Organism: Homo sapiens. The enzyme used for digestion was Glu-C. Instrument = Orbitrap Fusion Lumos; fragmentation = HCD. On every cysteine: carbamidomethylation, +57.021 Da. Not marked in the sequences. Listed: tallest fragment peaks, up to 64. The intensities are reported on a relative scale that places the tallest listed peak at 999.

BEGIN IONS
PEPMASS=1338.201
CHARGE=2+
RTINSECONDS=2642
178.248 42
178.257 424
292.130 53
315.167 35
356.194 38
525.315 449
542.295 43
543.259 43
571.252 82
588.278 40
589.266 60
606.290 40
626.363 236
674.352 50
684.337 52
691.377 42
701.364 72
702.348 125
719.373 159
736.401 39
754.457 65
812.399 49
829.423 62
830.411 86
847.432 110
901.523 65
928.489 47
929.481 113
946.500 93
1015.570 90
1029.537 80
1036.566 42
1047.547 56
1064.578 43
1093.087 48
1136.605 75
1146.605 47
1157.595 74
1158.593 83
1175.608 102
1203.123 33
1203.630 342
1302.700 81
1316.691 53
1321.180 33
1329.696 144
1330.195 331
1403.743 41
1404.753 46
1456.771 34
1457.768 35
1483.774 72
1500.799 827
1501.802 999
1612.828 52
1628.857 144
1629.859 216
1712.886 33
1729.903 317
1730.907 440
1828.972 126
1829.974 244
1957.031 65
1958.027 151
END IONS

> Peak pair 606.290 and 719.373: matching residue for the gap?
Gap of 113.083 observed, consistent with residue mass 113.084 for leucine or isoleucine (L/I).

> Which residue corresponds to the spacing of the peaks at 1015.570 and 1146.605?
For a gap of 131.035, the match is methionine (M), with residue mass 131.040.

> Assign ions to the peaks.
  525.315 y5
  626.363 y6 +T
  754.457 y7 +K
  901.523 y8 +F
  1015.570 y9 +N
  1146.605 y10 +M
  1203.630 y11 +G
  1302.700 y12 +V
  1403.743 y13 +T
  1500.799 y14 +P
  1628.857 y15 +Q
  1729.903 y16 +T
  1828.972 y17 +V
  1957.031 y18 +Q
  292.130 b3 +FGS
  606.290 b6 +LSN
  719.373 b7 +L
  847.432 b8 +Q
  946.500 b9 +V
  1047.547 b10 +T
  1175.608 b11 +Q
  1483.774 y14-NH3
  1712.886 y16-NH3
  588.278 b6-H2O
  589.266 b6-NH3
  701.364 b7-H2O
  702.348 b7-NH3
  829.423 b8-H2O
  830.411 b8-NH3
  928.489 b9-H2O
  929.481 b9-NH3
  1029.537 b10-H2O
  1157.595 b11-H2O
  691.377 a7
  1329.696 precursor-NH3^2+
  315.167 int LSN
  356.194 int NLQ
  1158.593 b11-H2O 13C
  1330.195 precursor-NH3^2+ 13C
  1404.753 y13 13C
  1501.802 y14 13C
  1629.859 y15 13C
  1730.907 y16 13C
  1829.974 y17 13C
  1958.027 y18 13C

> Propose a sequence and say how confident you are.
FGSLSNLQVTQPTVGMNFKTPRGPV (confidence 0.99)

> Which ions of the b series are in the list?
b3, b6, b7, b8, b9, b10 and b11.

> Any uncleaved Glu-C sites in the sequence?
Zero.

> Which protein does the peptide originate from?
Small ribosomal subunit protein eS17 (RPS17, P08708), residues 111 to 135.